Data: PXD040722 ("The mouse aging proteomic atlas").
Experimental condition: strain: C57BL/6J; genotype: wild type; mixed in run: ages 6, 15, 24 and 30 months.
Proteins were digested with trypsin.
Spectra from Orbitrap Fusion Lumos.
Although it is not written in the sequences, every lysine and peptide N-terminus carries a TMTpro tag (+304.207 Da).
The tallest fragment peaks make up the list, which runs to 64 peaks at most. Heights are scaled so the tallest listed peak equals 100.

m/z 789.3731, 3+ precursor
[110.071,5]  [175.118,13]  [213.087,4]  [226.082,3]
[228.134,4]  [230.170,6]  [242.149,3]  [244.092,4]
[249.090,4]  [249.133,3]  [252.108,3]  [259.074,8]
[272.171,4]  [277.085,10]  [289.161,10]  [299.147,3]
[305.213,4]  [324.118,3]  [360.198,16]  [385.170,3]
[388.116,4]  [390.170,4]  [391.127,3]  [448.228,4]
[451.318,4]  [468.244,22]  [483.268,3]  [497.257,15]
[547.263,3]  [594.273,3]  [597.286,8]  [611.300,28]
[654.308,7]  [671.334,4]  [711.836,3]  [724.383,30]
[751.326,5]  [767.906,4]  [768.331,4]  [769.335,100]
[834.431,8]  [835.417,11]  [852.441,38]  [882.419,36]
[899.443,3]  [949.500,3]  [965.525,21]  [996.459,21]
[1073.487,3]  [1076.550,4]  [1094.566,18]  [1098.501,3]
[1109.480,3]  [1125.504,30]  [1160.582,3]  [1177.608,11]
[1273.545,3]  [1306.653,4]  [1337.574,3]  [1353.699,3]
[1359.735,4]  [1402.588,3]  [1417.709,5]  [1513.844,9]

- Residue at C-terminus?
  Residue: arginine (R).

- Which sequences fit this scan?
  M(diox)EGDLNEM(ox)EIQLNHANR
Confidence: probable

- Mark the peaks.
  b4 769.335, y7 852.441, b5 882.419, b7 1125.504, y6 724.383, y5 611.300, b1 468.244, b6 996.459, y8 965.525, y9 1094.566, y3 360.198, y4 497.257, y1 175.118, y10-CH4SO 1177.608, y7-NH3 835.417, EM(ox) internal 277.085, y2 289.161, b2 597.286, EM(ox)-H2O internal 259.074, b3 654.308, immonium H 110.071, b4-H2O 751.326, NE internal 244.092, y11-CH4SO 1306.653, y9-H2O 1076.550, EM(ox)-CO internal 249.090, M(ox)EI internal 390.170, whole tag 305.213, LN internal 228.134, b9-CH4SO 1337.574, y5-NH3 594.273, y8²⁺ 483.268, NE-H2O internal 226.082, NEM(ox) internal 391.127, IQ internal 242.149, y4²⁺ 249.133, NH internal 252.108

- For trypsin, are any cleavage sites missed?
  None.

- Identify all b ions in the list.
  b1, b2, b3, b4, b5, b6 and b7.

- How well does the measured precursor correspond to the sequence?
  The expected m/z is 789.3727, making the error +0.5 ppm.